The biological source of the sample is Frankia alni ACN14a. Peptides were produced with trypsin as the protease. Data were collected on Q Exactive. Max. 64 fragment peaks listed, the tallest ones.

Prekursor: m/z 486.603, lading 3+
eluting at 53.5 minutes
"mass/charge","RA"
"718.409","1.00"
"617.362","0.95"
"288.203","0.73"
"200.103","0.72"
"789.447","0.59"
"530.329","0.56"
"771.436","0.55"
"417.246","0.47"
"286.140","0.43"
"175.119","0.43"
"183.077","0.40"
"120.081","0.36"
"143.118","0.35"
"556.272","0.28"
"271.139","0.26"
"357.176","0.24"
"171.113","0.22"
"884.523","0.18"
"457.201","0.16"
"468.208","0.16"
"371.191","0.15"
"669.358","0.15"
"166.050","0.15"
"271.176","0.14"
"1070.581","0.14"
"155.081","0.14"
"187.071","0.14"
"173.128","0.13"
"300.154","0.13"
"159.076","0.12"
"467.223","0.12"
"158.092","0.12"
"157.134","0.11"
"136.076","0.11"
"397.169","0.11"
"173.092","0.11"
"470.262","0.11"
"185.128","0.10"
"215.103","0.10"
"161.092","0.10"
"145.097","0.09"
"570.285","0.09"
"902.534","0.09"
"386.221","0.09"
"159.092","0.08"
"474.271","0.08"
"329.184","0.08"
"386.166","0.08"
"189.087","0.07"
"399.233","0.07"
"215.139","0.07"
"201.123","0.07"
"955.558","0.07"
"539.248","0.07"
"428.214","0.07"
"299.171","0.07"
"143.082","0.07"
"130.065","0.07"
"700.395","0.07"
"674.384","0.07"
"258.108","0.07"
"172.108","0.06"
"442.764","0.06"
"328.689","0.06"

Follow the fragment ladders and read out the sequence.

The neutral mass is 1456.787 Da for the 3+ precursor at m/z 486.603.

For the y series, read from the C-terminus and start from water plus a proton (19.018):
y1 175.119: +156.101 = R
y2 288.203: +113.084 = L/I
y3 417.246: +129.043 = E
y4 530.329: +113.083 = L/I
y5 617.362: +87.033 = S
y6 718.409: +101.047 = T
y7 789.447: +71.038 = A
y8 902.534: +113.087 = L/I
The whole peptide (MH+) lies 555.26 above the last y ion, matching residues left unassigned

The b ions, taken from the N-terminus, build up from a proton (1.007):
b2 200.103: +199.096 = possibly A + Q (order not shown)
b3 271.139: +71.036 = A
b 556.272: +285.133 = possibly E + R, or V + W (order not shown)
b 669.358: +113.086 = L/I

Together the steps give <199.096>A<285.133>LATSLELR, with each open stretch written as its mass. Each L may be isoleucine.

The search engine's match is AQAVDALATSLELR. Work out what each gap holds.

AQ accounts for the 199.096 gap (calc. 199.096).
VDA accounts for the 285.133 gap (calc. 285.132).
Calculated mass 1456.789 Da; observed 1456.787 Da.

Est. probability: 0.99
Interpreted peaks: internal-AV-CO at 143.118 | internal-AT-CO at 145.097 | internal-AT-H2O at 155.081 | internal-AL-CO at 157.134 | y1-NH3 at 158.092 | internal-DA-CO at 159.076 | internal-TS-CO at 161.092 | internal-AV at 171.113 | a2 at 172.108 | internal-AT at 173.092 | internal-SL-CO at 173.128 | y1 at 175.119 | b2-NH3 at 183.077 | internal-AL at 185.128 | internal-DA at 187.071 | internal-TS at 189.087 | b2 at 200.103 | internal-SL at 201.123 | internal-VD at 215.103 | b3 at 271.139 | y2-NH3 at 271.176 | internal-AVD at 286.140 | y2 at 288.203 | internal-QAV at 299.171 | internal-DAL at 300.154 | internal-AVDA at 357.176 | internal-DALA at 371.191 | y7-H2O^2+ at 386.221 | y3-H2O at 399.233 | y3 at 417.246 | y8-H2O^2+ at 442.764 | b5-H2O at 467.223 | b5-NH3 at 468.208 | y4 at 530.329 | b6-NH3 at 539.248 | b6 at 556.272 | y5 at 617.362 | b7 at 669.358 | y6-H2O at 700.395 | y6 at 718.409 | y7-H2O at 771.436 | y7 at 789.447 | y8-H2O at 884.523 | y8 at 902.534 | y9-H2O at 955.558 | y10-H2O at 1070.581